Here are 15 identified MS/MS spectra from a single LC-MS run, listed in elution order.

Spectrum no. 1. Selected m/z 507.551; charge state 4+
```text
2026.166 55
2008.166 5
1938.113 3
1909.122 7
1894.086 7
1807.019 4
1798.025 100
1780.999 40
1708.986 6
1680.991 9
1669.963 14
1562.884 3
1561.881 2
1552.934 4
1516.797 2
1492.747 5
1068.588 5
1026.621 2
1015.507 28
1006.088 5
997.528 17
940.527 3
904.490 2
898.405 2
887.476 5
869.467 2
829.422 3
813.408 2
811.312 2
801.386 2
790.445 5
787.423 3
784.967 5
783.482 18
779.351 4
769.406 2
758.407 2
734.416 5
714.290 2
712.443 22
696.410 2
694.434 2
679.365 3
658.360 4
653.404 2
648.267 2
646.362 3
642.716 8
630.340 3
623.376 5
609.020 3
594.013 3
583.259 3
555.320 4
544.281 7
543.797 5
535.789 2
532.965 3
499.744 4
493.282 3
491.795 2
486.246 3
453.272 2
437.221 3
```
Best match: TKQTARKSTGGKAPRKQLA
Match probability: 0.90
Theoretical neutral mass: 2026.1760 Da
Residues the ladder does not order: T4-K12, P14-R15, K16-Q17
Fragment matches: 493.282 -> b9-NH3²⁺ | 555.320 -> y11-NH3²⁺ | 609.020 -> b17³⁺ | 642.716 -> y18³⁺ | 658.360 -> b13²⁺ | 712.443 -> y6 | 783.482 -> y7 | 784.967 -> b15²⁺ | 904.490 -> b17-NH3²⁺ | 1669.963 -> y16 | 1780.999 -> y17-NH3 | 1798.025 -> y17 | 1807.019 -> b17-H2O | 1909.122 -> y18-NH3 | 1938.113 -> b18

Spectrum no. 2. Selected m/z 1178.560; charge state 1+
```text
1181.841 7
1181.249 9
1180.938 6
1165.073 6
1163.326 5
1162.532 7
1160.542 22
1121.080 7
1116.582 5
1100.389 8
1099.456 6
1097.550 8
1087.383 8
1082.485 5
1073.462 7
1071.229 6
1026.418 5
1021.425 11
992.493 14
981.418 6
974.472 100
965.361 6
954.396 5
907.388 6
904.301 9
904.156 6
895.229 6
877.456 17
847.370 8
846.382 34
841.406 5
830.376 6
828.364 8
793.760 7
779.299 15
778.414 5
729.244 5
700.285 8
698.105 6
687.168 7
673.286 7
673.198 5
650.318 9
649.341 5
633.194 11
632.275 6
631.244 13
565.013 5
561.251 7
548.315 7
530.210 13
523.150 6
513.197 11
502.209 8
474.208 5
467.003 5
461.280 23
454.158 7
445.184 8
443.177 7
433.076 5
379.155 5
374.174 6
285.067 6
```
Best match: GEDVETSKKW
Match probability: 0.99
Theoretical neutral mass: 1177.5615 Da
Protein match: Endothelial differentiation-related factor 1 (EDF1, O60869)
Residues the ladder does not order: G1-E2
Fragment matches: 445.184 -> internal DVET | 461.280 -> y3 | 502.209 -> a5 | 530.210 -> b5 | 548.315 -> y4 | 631.244 -> b6 | 649.341 -> y5 | 700.285 -> b7-H2O | 778.414 -> y6 | 828.364 -> b8-H2O | 846.382 -> b8 | 877.456 -> y7 | 974.472 -> b9 | 992.493 -> y8 | 1160.542 -> parent-H2O

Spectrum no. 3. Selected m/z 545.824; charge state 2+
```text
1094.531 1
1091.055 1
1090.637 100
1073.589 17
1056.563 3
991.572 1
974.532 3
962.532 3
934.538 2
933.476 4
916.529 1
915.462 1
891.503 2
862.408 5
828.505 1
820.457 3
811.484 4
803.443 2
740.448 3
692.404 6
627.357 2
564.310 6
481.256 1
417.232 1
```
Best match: VYALKRQGR
Match probability: 0.90
Theoretical neutral mass: 1089.6407 Da
Protein match: Histone H4 (H4C1, P62805)
Residues the ladder does not order: A3-G8
Fragment matches: 627.357 -> y5-NH3 | 740.448 -> y6-NH3 | 811.484 -> y7-NH3 | 828.505 -> y7 | 916.529 -> b8 | 974.532 -> y8-NH3 | 991.572 -> y8 | 1090.637 -> parent
Probable co-eluting peptide: EAAQKFLER, 2+, precursor 546.29. Ions: 564.310 -> y4 | 692.404 -> y5 | 820.457 -> y6 | 891.503 -> y7 | 962.532 -> y8

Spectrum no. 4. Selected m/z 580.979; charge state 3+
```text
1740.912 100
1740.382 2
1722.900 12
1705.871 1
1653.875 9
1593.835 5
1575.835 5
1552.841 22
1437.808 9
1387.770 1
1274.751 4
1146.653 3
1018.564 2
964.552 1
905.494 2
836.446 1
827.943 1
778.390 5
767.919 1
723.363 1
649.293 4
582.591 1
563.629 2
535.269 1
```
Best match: STDYKKLKKDRPDF
Match probability: 0.99
Theoretical neutral mass: 1739.9206 Da
Protein match: NADH dehydrogenase [ubiquinone] 1 alpha subcomplex subunit 4-like 2 (NDUFA4L2, Q9NRX3)
Residues the ladder does not order: D10-D13
Fragment matches: 649.293 -> y5 | 723.363 -> b6 | 767.919 -> y12-H2O²⁺ | 836.446 -> b7 | 905.494 -> y7 | 964.552 -> b8 | 1018.564 -> y8 | 1146.653 -> y9 | 1274.751 -> y10 | 1437.808 -> y11 | 1552.841 -> y12 | 1575.835 -> b13 | 1653.875 -> y13 | 1740.912 -> parent

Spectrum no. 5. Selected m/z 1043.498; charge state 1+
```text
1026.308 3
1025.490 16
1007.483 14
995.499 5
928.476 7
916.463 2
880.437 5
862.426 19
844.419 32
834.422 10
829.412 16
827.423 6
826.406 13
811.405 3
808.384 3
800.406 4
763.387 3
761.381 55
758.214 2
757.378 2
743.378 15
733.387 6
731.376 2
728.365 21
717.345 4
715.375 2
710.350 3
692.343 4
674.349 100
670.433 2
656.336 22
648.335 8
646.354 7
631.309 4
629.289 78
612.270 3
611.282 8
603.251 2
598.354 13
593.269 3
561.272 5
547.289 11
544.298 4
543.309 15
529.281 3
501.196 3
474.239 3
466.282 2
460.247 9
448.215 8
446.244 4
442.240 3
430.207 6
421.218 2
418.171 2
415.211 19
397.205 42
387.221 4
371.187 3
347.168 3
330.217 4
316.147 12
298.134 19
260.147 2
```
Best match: DVTVKMSTY
Match probability: 0.99
Theoretical neutral mass: 1042.5005 Da
Protein match: Endoplasmic reticulum aminopeptidase 1 (ERAP1, Q9NZ08)
Residues the ladder does not order: none
Fragment matches: 316.147 -> b3 | 347.168 -> internal KMS | 387.221 -> a4 | 397.205 -> b4-H2O | 415.211 -> b4 | 446.244 -> internal VKMS | 448.215 -> internal KMST | 501.196 -> y4 | 543.309 -> b5 | 611.282 -> y5-H2O | 612.270 -> y5-NH3 | 629.289 -> y5 | 646.354 -> a6 | 656.336 -> b6-H2O | 674.349 -> b6 | 710.350 -> y6-H2O | 728.365 -> y6 | 733.387 -> a7 | 743.378 -> b7-H2O | 761.381 -> b7 | 811.405 -> y7-H2O | 829.412 -> y7 | 834.422 -> a8 | 844.419 -> b8-H2O | 862.426 -> b8 | 928.476 -> y8 | 1025.490 -> parent-H2O

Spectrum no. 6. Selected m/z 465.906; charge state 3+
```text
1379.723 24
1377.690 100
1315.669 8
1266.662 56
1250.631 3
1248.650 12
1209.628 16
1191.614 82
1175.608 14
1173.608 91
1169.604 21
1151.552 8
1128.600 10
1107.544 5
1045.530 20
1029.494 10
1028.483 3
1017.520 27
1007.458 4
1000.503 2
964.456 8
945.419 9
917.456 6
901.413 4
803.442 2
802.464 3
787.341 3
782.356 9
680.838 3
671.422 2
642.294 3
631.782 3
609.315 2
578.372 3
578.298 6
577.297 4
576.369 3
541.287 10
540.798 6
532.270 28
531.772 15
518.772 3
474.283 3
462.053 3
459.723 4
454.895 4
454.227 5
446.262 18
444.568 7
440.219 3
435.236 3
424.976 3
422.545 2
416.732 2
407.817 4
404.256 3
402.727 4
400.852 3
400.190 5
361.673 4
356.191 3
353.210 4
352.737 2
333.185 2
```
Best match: EPYDRRFVKW
Match probability: 0.98
Theoretical neutral mass: 1394.7095 Da
Protein match: Kynurenine--oxoglutarate transaminase 1 (KYAT1, Q16773)
Residues the ladder does not order: Y3-D4, R5-F7
Fragment matches: 333.185 -> y2 | 400.190 -> b6-H2O²⁺ | 446.262 -> y6²⁺ | 532.270 -> b8²⁺ | 964.456 -> b7 | 1045.530 -> b8-H2O | 1169.604 -> y8 | 1173.608 -> b9-H2O | 1191.614 -> b9 | 1248.650 -> y9-H2O | 1266.662 -> y9

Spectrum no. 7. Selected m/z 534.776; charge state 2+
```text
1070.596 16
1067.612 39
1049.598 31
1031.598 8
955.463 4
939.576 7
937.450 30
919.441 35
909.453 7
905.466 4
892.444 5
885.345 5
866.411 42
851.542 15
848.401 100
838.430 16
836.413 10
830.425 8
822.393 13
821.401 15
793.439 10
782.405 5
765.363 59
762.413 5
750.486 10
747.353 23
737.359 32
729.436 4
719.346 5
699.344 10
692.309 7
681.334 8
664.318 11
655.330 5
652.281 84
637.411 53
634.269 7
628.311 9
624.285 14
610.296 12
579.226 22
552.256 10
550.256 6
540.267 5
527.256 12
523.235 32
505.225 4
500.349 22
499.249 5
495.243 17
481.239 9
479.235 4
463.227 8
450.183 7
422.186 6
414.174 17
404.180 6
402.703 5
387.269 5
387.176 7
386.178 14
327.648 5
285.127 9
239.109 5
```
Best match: THFHELTAL
Match probability: 0.99
Theoretical neutral mass: 1067.5400 Da
Protein match: DNA mismatch repair protein Msh2 (MSH2, P43246)
Residues the ladder does not order: T1-H2
Fragment matches: 239.109 -> b2 | 285.127 -> internal HF | 386.178 -> b3 | 387.176 -> b3 isotope | 414.174 -> internal FHE | 422.186 -> internal HFH | 481.239 -> internal HELT | 495.243 -> a4 | 505.225 -> b4-H2O | 523.235 -> b4 | 527.256 -> internal FHEL | 624.285 -> a5 | 634.269 -> b5-H2O | 652.281 -> b5 | 737.359 -> a6 | 747.353 -> b6-H2O | 765.363 -> b6 | 830.425 -> y7 | 848.401 -> b7-H2O | 866.411 -> b7 | 909.453 -> a8 | 919.441 -> b8-H2O | 937.450 -> b8

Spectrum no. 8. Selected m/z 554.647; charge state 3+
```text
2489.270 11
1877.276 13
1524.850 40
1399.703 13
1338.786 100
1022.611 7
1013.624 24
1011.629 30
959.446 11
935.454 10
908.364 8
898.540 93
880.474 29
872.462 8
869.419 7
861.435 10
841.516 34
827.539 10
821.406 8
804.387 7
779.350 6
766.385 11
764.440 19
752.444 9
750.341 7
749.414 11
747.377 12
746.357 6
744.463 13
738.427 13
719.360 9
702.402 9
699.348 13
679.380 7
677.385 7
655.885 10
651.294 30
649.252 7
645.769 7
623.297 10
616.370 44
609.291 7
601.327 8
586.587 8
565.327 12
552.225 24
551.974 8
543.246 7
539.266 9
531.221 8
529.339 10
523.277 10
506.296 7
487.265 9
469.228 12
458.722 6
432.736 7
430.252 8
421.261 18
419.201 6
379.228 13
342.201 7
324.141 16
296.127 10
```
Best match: HWGGNVLGPKSVARIA
Match probability: 0.99
Theoretical neutral mass: 1660.9162 Da
Protein match: Large ribosomal subunit protein eL8 (RPL7A, P62424)
Residues the ladder does not order: G3-N5, V12-A16
Fragment matches: 324.141 -> b2 | 421.261 -> y8²⁺ | 529.339 -> y5 | 552.225 -> b5 | 616.370 -> y6 | 623.297 -> a6 | 651.294 -> b6 | 744.463 -> y7 | 746.357 -> b7-H2O | 821.406 -> b8 | 841.516 -> y8 | 898.540 -> y9 | 1011.629 -> y10 | 1524.850 -> y15

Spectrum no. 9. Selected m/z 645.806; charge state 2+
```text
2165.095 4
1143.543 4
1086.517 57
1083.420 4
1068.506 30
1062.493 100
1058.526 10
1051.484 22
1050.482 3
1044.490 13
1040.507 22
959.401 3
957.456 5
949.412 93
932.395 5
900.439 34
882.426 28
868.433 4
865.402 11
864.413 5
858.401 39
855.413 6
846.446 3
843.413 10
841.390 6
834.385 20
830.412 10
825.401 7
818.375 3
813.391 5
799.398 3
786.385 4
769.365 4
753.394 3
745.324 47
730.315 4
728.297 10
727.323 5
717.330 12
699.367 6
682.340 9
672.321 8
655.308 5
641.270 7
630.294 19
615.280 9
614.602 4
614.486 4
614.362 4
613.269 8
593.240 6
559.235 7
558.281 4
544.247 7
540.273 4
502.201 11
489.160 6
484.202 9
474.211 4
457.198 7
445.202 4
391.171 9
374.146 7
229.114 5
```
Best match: EVIDKNSGGWW
Match probability: 0.99
Theoretical neutral mass: 1289.6041 Da
Protein match: SH3 and PX domain-containing protein 2A (SH3PXD2A, Q5TCZ1)
Residues the ladder does not order: E1-V2, K5-N6
Fragment matches: 229.114 -> b2 | 391.171 -> y2 | 445.202 -> internal DKNS | 682.340 -> b6-NH3 | 699.367 -> b6 | 769.365 -> b7-NH3 | 786.385 -> b7 | 825.401 -> b8-H2O | 834.385 -> y7 | 843.413 -> b8 | 882.426 -> b9-H2O | 900.439 -> b9 | 932.395 -> y8-NH3 | 949.412 -> y8 | 1044.490 -> y9-H2O | 1058.526 -> a10 | 1062.493 -> y9 | 1068.506 -> b10-H2O | 1086.517 -> b10 | 1143.543 -> y10-H2O

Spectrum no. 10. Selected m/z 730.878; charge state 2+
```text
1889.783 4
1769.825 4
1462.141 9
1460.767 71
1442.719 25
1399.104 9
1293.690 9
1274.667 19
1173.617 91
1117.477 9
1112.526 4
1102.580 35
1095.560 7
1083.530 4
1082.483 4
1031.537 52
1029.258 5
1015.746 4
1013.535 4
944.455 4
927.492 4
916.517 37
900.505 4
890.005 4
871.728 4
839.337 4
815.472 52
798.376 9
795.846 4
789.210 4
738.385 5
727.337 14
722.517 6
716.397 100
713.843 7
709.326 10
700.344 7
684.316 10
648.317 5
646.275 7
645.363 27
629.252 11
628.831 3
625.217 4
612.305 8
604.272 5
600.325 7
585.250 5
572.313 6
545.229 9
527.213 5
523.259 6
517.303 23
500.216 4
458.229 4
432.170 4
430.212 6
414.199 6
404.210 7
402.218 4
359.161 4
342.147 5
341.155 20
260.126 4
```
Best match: WTAADTVAQITQR
Match probability: 0.99
Theoretical neutral mass: 1459.7419 Da
Protein match: HLA class I histocompatibility antigen, alpha chain F (HLA-F, P30511)
Residues the ladder does not order: T11-R13
Fragment matches: 341.155 -> b3-H2O | 359.161 -> b3 | 404.210 -> y3 | 430.212 -> b4 | 517.303 -> y4 | 527.213 -> b5-H2O | 545.229 -> b5 | 628.831 -> y12-H2O²⁺ | 645.363 -> y5 | 646.275 -> b6 | 716.397 -> y6 | 727.337 -> b7-H2O | 798.376 -> b8-H2O | 815.472 -> y7 | 916.517 -> y8 | 944.455 -> b9 | 1013.535 -> y9-H2O | 1031.537 -> y9 | 1102.580 -> y10 | 1173.617 -> y11 | 1274.667 -> y12

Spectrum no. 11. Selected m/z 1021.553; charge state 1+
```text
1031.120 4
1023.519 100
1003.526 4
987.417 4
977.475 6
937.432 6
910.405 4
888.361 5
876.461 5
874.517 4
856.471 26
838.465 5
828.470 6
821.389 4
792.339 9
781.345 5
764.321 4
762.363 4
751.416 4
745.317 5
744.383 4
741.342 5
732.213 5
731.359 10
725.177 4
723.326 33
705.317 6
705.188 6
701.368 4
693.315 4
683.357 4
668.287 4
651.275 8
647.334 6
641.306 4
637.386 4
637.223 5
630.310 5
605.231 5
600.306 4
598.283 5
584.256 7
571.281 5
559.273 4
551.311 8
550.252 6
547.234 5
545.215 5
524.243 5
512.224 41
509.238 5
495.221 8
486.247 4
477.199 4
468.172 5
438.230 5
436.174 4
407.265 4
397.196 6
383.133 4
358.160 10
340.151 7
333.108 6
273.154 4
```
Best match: EEVLSGKLF
Match probability: 0.90
Theoretical neutral mass: 1020.5492 Da
Protein match: Fatty acyl-CoA reductase 1 (FAR1, Q8WVX9)
Residues the ladder does not order: E1-V3, S5-G6, K7-L8
Fragment matches: 358.160 -> b3 | 407.265 -> y3 | 551.311 -> y5 | 838.465 -> b8-H2O | 856.471 -> b8 | 874.517 -> y8-H2O | 1003.526 -> parent-H2O

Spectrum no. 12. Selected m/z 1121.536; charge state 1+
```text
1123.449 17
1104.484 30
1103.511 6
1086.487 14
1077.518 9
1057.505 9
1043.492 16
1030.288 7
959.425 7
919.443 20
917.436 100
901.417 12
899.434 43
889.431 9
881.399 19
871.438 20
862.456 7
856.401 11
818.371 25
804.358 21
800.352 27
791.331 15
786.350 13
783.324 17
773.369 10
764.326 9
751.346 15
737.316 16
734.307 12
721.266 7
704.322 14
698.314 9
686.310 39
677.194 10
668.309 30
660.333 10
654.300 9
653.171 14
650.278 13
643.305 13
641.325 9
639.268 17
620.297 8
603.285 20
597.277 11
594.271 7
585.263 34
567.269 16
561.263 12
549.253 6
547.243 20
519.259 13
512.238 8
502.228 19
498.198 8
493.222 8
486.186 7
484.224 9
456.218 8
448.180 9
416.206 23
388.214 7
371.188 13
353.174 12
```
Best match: EQIMTTNVW
Match probability: 0.90
Theoretical neutral mass: 1120.5223 Da
Residues the ladder does not order: E1-I3
Fragment matches: 371.188 -> b3 | 416.206 -> internal TTNV | 448.180 -> internal MTTN | 484.224 -> b4-H2O | 502.228 -> b4 | 519.259 -> y4 | 585.263 -> b5-H2O | 603.285 -> b5 | 620.297 -> y5 | 686.310 -> b6-H2O | 704.322 -> b6 | 734.307 -> y6-NH3 | 751.346 -> y6 | 800.352 -> b7-H2O | 818.371 -> b7 | 889.431 -> a8 | 899.434 -> b8-H2O | 917.436 -> b8 | 1103.511 -> parent-H2O | 1104.484 -> parent-NH3

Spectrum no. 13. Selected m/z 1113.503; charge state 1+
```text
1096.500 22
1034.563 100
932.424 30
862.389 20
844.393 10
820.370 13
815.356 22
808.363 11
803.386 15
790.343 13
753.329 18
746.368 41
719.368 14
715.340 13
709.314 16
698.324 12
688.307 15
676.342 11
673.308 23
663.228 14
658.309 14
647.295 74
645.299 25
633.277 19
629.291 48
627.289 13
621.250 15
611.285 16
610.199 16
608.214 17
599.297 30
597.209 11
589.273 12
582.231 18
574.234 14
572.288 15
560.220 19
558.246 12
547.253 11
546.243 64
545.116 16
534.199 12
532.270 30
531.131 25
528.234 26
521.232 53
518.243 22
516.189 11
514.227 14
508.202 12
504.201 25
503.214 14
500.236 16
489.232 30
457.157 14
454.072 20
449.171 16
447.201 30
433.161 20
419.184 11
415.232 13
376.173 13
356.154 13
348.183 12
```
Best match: AEAFLDVGEY
Match probability: 0.99
Theoretical neutral mass: 1112.5026 Da
Protein match: General transcription factor 3C polypeptide 3 (GTF3C3, Q9Y5Q9)
Residues the ladder does not order: A1-F4
Fragment matches: 419.184 -> b4 | 532.270 -> b5 | 582.231 -> y5 | 629.291 -> b6-H2O | 647.295 -> b6 | 746.368 -> b7 | 803.386 -> b8 | 932.424 -> b9

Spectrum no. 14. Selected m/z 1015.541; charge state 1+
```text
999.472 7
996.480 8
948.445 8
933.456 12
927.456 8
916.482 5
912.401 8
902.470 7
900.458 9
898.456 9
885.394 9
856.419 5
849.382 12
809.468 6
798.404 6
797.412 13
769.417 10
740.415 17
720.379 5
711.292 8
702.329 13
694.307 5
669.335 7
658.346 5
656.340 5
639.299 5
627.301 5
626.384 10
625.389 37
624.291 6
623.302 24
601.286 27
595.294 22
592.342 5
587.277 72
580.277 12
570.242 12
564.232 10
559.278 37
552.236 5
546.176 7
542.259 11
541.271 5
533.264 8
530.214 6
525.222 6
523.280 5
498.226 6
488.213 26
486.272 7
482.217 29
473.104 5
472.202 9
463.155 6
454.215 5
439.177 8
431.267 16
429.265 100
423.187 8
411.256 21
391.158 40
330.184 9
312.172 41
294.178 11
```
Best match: FQDPVPLTV
Match probability: 0.99
Theoretical neutral mass: 1014.5386 Da
Protein match: Transcription intermediary factor 1-alpha (TRIM24, O15164)
Residues the ladder does not order: F1-Q2, P6-L7
Fragment matches: 294.178 -> internal PVP | 391.158 -> b3 | 411.256 -> y4-H2O | 429.265 -> y4 | 488.213 -> b4 | 559.278 -> a5 | 570.242 -> b5-NH3 | 587.277 -> b5 | 625.389 -> y6 | 626.384 -> y6 isotope | 740.415 -> y7 | 769.417 -> a7 | 797.412 -> b7 | 798.404 -> b7 isotope | 898.456 -> b8

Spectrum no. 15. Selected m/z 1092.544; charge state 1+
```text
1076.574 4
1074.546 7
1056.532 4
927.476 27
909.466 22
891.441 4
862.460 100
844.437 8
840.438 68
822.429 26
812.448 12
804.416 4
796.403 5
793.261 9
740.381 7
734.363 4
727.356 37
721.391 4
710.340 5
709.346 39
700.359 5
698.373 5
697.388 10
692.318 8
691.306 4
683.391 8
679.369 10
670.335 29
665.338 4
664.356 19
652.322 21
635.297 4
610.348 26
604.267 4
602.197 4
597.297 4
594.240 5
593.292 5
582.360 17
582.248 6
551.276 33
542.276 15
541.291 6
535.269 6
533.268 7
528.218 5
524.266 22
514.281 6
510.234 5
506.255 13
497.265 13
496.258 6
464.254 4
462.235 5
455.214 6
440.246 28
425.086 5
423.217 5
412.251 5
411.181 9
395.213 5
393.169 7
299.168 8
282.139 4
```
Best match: ETPTLQGLSF
Match probability: 0.99
Theoretical neutral mass: 1091.5499 Da
Protein match: ATP-binding cassette sub-family C member 4 (ABCC4, O15439)
Residues the ladder does not order: E1-T2, P3-T4
Fragment matches: 299.168 -> internal LQG | 412.251 -> internal LQGL | 423.217 -> y4 | 440.246 -> internal PTLQ | 497.265 -> internal PTLQG | 514.281 -> a5 | 524.266 -> b5-H2O | 533.268 -> y5-H2O | 542.276 -> b5 | 551.276 -> y5 | 610.348 -> internal PTLQGL | 652.322 -> b6-H2O | 664.356 -> y6 | 670.335 -> b6 | 709.346 -> b7-H2O | 710.340 -> b7-H2O isotope | 727.356 -> b7 | 812.448 -> a8 | 822.429 -> b8-H2O | 840.438 -> b8 | 862.460 -> y8 | 909.466 -> b9-H2O | 927.476 -> b9 | 1074.546 -> parent-H2O

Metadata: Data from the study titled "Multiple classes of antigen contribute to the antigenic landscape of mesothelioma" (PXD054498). Sample origin: Homo sapiens. The sample: material: pleural effusion cells; clinical group: epithelioid malignant pleural mesothelioma; extract: HLA class I peptides (W6/32 immunoprecipitation). The experiment did not involve protease digestion of the sample. Run on Bruker Daltonics timsTOF series.